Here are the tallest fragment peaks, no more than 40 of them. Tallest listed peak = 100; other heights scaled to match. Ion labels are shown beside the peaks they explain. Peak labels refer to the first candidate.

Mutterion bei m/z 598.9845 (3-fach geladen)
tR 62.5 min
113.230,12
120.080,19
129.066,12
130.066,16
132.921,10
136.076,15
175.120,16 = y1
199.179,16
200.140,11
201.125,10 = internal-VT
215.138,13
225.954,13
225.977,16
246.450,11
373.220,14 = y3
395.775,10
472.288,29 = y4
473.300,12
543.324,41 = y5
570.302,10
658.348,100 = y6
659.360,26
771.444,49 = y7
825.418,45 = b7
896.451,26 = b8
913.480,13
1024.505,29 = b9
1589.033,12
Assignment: IPLAEWDAQIDAVTPR (99%)
PTMs: none
Calculated mass: 1793.9312 Da
Explained intensity: 59%
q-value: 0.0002
Observed mass: 1793.932 Da
Residues the ladder does not order: I1-D7, T14-P15

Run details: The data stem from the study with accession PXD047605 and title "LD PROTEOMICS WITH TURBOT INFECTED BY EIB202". Organism(s): Scophthalmus maximus. Experimental condition: material: liver lipid droplets; time: 48 hours post-injection; treatment: PBS injection (control). The proteins had been digested by trypsin. Precursors were fragmented using HCD; instrument: Q Exactive HF.